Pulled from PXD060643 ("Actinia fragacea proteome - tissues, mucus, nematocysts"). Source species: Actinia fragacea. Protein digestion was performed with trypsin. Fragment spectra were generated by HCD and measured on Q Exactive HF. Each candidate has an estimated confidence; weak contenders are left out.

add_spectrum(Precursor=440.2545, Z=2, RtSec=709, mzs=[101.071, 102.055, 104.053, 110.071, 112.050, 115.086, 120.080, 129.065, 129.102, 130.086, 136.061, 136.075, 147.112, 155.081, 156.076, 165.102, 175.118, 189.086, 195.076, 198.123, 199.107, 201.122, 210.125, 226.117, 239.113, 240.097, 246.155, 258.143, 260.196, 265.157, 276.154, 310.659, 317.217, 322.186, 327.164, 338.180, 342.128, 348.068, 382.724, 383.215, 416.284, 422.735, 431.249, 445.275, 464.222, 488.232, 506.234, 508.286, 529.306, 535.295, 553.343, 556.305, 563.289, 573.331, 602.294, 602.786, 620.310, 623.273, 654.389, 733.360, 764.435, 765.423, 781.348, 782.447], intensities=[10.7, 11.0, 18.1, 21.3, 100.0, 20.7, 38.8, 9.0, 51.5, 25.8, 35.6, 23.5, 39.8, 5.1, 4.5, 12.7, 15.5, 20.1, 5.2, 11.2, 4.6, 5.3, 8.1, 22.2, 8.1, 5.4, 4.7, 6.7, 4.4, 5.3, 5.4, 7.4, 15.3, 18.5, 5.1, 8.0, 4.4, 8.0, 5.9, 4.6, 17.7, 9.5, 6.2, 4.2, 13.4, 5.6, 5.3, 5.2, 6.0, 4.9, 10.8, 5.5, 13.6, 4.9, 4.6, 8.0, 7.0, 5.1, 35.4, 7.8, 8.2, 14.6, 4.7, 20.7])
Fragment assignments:
147.11  y1
260.20  y2
317.22  y3
416.28  y4
553.34  y5
654.39  y6
782.45  y7
226.12  b2
327.16  b3
464.22  b4
563.29  b5
620.31  b6
310.66  b6(2+)
129.10  y1-18
130.09  y1-17
764.44  y7-18
765.42  y7-17
382.72  y7-18(2+)
383.22  y7-17(2+)
198.12  a2
535.30  a5
431.25  precursor-18(2+)
338.18  THV internal
101.07  immonium Q
110.07  immonium H
First choice: PQTHVGLK
How sure: 0.99
Not ruled out: none
Precursor error: -3.4 ppm; Bonds covered: 7 of 7; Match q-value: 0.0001; Protein: EF-hand domain-containing protein D2-like (LOC116296524, A0A6P8HVH6); Position in protein: 79-86